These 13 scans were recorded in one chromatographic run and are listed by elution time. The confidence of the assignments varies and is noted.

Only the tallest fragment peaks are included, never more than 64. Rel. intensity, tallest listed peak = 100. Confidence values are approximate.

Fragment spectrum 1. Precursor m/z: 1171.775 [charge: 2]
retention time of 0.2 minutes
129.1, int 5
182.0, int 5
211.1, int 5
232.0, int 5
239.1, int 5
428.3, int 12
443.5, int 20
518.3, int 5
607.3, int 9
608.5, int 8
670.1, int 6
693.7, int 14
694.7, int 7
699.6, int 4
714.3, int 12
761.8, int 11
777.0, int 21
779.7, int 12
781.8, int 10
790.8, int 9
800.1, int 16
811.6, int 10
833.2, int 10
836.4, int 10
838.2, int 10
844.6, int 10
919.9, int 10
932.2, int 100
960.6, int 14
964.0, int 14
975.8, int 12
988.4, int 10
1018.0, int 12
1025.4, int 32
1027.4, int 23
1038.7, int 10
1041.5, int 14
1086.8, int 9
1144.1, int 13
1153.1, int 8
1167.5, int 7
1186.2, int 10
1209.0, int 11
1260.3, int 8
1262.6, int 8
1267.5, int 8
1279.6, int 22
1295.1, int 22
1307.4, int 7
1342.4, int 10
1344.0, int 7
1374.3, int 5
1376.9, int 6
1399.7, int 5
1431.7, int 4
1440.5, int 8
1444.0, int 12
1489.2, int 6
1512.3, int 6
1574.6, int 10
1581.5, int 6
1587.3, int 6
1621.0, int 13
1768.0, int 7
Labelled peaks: -
What it could be: unknown

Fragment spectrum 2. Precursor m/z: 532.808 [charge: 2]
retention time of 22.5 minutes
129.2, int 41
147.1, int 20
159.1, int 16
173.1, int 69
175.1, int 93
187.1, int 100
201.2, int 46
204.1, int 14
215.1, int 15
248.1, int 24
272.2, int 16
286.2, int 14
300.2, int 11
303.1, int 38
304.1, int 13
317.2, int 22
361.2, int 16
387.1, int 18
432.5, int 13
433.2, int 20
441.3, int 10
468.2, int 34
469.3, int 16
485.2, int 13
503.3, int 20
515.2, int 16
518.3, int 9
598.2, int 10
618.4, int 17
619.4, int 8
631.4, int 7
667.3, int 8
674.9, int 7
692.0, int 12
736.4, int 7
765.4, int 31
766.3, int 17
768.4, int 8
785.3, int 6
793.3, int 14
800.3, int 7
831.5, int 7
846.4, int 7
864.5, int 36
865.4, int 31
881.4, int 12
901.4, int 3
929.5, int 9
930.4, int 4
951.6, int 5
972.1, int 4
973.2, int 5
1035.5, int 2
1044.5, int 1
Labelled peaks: 147.1 (y1 +K) | 303.1 (y2 +R) | 503.3 (y4 +SI) | 618.4 (y5 +D) | 765.4 (y6 +F) | 864.5 (y7 +V) | 201.2 (b2 +TV) | 300.2 (b3 +V) | 129.2 (y1-H2O) | 286.2 (y2-NH3) | 485.2 (y4-H2O) | 846.4 (y7-H2O) | 631.4 (b6-H2O) | 901.4 (b8-NH3) | 173.1 (a2) | 272.2 (a3) | 619.4 (y5 iso1) | 766.3 (y6 iso1)
What it could be:
#1 TVVFDSIRK: probable, 95%
Elemental formula: C48H81N13O14
Explained intensity: 40%
Order not shown by the fragments: T1-V2, S6-I7

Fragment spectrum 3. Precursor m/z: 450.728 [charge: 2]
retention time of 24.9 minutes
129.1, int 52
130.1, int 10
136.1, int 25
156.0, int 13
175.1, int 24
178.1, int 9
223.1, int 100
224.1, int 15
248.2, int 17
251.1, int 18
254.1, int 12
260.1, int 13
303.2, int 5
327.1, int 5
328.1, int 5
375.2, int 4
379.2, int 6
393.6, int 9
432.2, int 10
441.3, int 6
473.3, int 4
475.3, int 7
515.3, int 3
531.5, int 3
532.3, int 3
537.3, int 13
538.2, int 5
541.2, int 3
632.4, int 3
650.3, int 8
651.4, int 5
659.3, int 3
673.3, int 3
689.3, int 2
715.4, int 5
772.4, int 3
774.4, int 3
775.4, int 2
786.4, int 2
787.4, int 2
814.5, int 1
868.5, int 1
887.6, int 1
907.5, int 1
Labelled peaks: -
What it could be: unidentified

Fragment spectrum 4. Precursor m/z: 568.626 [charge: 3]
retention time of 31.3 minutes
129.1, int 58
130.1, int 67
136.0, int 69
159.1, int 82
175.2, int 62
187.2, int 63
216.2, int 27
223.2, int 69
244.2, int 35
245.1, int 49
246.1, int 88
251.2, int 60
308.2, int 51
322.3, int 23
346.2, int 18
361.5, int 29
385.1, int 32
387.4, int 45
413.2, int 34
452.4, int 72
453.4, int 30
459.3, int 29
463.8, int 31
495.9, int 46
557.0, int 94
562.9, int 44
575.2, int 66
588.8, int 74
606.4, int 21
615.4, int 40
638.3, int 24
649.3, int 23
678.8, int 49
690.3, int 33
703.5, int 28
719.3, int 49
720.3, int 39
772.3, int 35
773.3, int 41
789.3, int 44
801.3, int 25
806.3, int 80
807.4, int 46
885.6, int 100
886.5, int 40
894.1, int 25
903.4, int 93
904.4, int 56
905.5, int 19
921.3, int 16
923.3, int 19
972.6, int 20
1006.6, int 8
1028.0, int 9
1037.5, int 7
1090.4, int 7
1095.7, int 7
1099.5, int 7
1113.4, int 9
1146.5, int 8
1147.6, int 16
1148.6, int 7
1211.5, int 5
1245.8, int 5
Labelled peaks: 175.2 (y1 +R) | 246.1 (y2 +A) | 719.3 (y7) | 806.3 (y8 +S) | 903.4 (y9 +P) | 452.4 (y9++) | 1146.5 (y11 +GW) | 1245.8 (y12 +V) | 251.2 (b2 +HL) | 459.3 (b4 +AH) | 615.4 (b6 +VG) | 308.2 (b6++) | 801.3 (b7 +W) | 223.2 (a2) | 562.9 (p-H2O+++) | 159.1 (Imm-W) | 807.4 (y8 iso1) | 904.4 (y9 iso1)
What it could be:
#1 HLAHVGWPSGTSLDAR: confident, 98%
Elemental formula: C75H114N24O22
Explained intensity: 38%
Order not shown by the fragments: H1-L2, A3-H4, G10-D14

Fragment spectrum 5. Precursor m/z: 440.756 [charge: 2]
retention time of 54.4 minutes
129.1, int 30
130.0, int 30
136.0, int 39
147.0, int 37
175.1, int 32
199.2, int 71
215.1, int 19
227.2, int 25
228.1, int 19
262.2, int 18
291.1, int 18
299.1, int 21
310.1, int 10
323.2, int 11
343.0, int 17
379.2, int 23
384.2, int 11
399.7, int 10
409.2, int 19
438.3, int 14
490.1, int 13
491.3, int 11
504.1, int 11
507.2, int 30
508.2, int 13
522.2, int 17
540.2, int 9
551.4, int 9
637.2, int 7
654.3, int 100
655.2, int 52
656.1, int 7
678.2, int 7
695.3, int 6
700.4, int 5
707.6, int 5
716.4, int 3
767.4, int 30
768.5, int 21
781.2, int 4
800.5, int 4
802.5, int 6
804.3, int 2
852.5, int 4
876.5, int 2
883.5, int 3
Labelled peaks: 175.1 (y1 +R) | 379.2 (y3 +GF) | 507.2 (y4 +Q) | 654.3 (y5 +F) | 767.4 (y6 +L) | 384.2 (y6++) | 227.2 (b2 +LL) | 637.2 (y5-NH3) | 199.2 (a2) | 508.2 (y4 iso1) | 655.2 (y5 iso1)
What it could be:
#1 LLFQGFR: probable, 85%
Elemental formula: C43H65N11O9
Explained intensity: 46%
Order not shown by the fragments: G5-F6

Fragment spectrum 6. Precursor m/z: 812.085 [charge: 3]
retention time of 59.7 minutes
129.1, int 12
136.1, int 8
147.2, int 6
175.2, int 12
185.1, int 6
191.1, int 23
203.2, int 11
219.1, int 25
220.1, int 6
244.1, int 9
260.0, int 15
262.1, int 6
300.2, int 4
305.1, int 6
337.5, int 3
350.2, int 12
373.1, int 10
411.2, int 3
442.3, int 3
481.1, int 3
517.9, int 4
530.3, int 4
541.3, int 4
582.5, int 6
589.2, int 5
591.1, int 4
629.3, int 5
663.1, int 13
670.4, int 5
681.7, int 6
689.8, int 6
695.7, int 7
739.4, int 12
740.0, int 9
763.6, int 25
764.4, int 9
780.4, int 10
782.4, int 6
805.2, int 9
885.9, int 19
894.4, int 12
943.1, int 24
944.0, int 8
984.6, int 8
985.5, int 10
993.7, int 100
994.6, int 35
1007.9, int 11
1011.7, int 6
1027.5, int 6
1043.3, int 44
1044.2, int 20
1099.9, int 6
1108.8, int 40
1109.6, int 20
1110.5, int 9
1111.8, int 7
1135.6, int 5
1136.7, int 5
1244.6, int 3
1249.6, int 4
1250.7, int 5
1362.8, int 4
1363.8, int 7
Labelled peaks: 175.2 (y1 +R) | 530.3 (y4 +QQV) | 763.6 (y12++) | 885.9 (y14++ +ED) | 943.1 (y15++ +D) | 993.7 (y16++ +T) | 663.1 (y16+++) | 1043.3 (y17++ +V) | 1108.8 (y18++ +M) | 739.4 (y18+++) | 219.1 (b2 +AF) | 350.2 (b3 +M) | 782.4 (b13++) | 984.6 (y16-H2O++) | 894.4 (b15-H2O++) | 1007.9 (b17-H2O++) | 191.1 (a2)
What it could be:
#1 AFMVTDEDIRKQEELVQQVR: confident, 99%
Elemental formula: C104H172N30O35S
Explained intensity: 52%
Order not shown by the fragments: A1-F2, E7-D8, I9-E13, E14-V16, Q17-V19

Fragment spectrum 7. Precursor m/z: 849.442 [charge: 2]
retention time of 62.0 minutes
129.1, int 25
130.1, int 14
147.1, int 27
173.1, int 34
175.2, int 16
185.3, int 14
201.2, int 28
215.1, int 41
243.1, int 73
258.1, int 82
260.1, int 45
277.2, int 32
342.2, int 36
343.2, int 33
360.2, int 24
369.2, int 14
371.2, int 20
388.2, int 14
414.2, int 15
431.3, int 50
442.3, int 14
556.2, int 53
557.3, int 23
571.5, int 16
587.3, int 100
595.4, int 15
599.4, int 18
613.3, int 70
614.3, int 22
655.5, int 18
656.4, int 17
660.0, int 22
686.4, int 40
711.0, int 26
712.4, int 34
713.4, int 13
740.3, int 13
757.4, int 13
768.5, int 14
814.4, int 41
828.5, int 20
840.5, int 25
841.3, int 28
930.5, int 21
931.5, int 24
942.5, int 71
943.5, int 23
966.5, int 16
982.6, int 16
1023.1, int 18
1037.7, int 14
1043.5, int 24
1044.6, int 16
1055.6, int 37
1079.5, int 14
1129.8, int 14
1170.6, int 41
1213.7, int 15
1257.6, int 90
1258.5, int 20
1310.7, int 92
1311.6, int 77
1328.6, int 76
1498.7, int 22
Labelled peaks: 147.1 (y1 +K) | 556.2 (y6) | 613.3 (y7 +G) | 712.4 (y8 +V) | 942.5 (y10 +MV) | 1043.5 (y11 +T) | 1213.7 (y13 +GL) | 1310.7 (y14 +P) | 814.4 (y17++ +GMQ) | 260.1 (b3 +AGM) | 388.2 (b4 +Q) | 442.3 (y5-NH3) | 595.4 (y7-H2O) | 711.0 (y15-H2O++) | 371.2 (b4-NH3) | 360.2 (a4) | 129.1 (b2 or y1-H2O) | 840.5 (p-H2O++) | 557.3 (y6 iso1) | 614.3 (y7 iso1) | 713.4 (y8 iso1) | 943.5 (y10 iso1) | 1044.6 (y11 iso1) | 1311.6 (y14 iso1)
What it could be:
#1 AGMQPGLTMVVGPPGTGK: confident, 99%
Elemental formula: C73H124N20O22S2
Explained intensity: 40%
Order not shown by the fragments: G2-M3, G6-L7, M9-V10, P13-G17

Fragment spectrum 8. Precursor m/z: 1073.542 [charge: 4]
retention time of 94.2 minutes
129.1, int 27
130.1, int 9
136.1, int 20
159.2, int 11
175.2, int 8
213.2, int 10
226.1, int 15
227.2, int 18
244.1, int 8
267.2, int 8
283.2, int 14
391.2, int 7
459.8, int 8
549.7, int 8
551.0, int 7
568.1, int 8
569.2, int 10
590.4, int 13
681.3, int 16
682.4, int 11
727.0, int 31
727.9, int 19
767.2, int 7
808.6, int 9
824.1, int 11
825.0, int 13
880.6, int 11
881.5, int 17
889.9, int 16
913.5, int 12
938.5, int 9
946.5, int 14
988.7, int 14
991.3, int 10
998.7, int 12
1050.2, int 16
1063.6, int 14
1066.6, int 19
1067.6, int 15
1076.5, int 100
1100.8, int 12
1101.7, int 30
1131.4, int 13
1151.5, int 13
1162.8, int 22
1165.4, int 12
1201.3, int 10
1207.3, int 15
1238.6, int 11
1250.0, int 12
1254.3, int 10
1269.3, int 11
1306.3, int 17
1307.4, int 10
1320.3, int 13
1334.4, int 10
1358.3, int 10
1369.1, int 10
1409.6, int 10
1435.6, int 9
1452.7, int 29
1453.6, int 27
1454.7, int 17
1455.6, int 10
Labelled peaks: -
What it could be: unassigned

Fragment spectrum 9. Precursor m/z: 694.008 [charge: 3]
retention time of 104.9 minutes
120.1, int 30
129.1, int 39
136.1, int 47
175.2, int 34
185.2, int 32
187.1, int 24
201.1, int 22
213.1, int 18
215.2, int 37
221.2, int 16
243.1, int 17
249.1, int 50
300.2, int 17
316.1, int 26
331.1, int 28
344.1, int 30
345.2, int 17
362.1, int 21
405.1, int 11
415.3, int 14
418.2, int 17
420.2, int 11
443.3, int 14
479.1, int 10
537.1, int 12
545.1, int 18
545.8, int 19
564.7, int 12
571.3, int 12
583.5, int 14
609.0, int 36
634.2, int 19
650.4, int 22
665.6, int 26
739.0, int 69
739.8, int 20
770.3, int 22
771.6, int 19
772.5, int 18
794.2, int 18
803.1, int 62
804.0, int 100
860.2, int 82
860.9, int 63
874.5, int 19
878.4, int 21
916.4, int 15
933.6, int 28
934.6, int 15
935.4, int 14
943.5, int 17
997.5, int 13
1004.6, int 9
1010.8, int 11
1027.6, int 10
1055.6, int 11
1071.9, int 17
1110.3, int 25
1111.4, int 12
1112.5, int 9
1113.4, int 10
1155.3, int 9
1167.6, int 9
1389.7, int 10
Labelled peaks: 175.2 (y1 +R) | 331.1 (y3 +GV) | 545.1 (y9++) | 609.0 (y10++ +Q) | 665.6 (y11++ +I) | 739.0 (y12++ +F) | 803.1 (y13++ +E) | 860.2 (y14++ +L) | 933.6 (y15++ +F) | 215.2 (b2 +(+42.01)-AT) | 362.1 (b3 +F) | 943.5 (y8-NH3) | 344.1 (b3-H2O) | 187.1 (a2) | 120.1 (Imm-F)
What it could be:
#1 (+42.01)-ATFLEFIQQNEDRDGVR: confident, 98%
Elemental formula: C90H138N26O31
Explained intensity: 35%
Order not shown by the fragments: A1-T2, Q9-D14, G15-V16

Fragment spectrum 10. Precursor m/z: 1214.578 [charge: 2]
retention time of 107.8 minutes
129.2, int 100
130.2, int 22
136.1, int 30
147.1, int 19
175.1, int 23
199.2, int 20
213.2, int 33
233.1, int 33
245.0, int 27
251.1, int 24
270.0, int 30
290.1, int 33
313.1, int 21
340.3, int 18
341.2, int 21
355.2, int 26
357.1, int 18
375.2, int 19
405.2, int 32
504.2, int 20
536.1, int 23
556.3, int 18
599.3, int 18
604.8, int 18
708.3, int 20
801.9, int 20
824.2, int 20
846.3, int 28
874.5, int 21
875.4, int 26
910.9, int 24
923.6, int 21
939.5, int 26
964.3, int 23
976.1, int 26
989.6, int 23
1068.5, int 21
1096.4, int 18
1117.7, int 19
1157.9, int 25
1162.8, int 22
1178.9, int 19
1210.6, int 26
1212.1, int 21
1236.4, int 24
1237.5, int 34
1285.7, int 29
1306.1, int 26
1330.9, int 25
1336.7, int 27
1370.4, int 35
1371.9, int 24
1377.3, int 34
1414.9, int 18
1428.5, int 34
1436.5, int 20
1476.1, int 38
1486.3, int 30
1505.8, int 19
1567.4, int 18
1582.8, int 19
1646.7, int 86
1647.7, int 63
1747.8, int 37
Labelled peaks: 175.1 (y1 +R) | 405.2 (y3 +TE) | 846.3 (y6 +YYD) | 1436.5 (y11) | 1646.7 (y13 +PL) | 824.2 (y13++) | 1747.8 (y14 +T) | 874.5 (y14++) | 233.1 (b2 +TM) | 290.1 (b3 +G) | 1582.8 (b14) | 375.2 (a4) | 136.1 (Imm-Y) | 1647.7 (y13 iso1)
What it could be:
#1 TMGIMFTPLTVQYVYYDTER: likely, 65%

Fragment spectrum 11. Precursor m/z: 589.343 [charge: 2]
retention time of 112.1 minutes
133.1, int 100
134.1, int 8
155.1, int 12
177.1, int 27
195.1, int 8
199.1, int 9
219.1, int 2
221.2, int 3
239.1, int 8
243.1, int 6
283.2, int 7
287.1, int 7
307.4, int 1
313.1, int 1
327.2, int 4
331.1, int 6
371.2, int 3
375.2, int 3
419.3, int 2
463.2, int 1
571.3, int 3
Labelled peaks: -
What it could be: no confident match

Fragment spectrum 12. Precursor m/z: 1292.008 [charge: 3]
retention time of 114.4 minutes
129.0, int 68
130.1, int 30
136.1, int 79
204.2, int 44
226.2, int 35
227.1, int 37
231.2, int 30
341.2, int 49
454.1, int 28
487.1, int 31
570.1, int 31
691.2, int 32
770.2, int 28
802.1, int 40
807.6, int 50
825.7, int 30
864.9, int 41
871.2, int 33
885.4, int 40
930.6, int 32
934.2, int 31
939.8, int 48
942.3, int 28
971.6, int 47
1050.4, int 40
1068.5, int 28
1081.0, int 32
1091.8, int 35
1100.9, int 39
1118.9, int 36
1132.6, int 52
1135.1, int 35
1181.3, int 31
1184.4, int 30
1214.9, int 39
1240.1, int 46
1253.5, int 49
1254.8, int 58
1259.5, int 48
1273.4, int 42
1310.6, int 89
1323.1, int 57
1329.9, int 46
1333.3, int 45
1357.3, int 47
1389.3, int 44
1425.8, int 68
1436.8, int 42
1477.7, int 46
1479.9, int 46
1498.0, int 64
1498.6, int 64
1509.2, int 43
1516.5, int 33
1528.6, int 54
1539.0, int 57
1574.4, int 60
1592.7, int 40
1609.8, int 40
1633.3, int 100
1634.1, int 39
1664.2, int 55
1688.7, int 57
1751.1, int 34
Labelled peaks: -
What it could be: no peptide assigned

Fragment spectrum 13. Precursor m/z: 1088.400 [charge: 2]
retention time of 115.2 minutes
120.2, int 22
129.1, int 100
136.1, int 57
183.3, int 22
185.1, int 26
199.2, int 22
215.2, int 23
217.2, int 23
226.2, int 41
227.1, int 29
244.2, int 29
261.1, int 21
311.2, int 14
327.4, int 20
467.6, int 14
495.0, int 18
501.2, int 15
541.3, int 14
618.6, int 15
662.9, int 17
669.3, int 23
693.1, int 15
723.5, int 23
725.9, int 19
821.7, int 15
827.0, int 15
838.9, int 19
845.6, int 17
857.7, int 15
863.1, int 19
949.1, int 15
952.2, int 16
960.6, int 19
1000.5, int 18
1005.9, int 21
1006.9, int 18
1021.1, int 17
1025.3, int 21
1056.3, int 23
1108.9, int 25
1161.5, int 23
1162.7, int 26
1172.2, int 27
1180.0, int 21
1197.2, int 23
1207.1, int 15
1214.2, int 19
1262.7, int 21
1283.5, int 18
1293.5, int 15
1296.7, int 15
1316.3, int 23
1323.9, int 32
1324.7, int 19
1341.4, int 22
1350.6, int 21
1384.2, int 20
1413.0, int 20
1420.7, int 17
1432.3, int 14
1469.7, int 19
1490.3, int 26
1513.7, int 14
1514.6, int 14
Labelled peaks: -
What it could be: no peptide assigned

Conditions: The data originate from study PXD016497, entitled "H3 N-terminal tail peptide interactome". The sample was taken from Xenopus laevis. Digestion of the proteins employed trypsin. The mass spectrometer used was Orbitrap Fusion, with HCD as the fragmentation method. The fragment scans are low resolution (about ±0.5 m/z).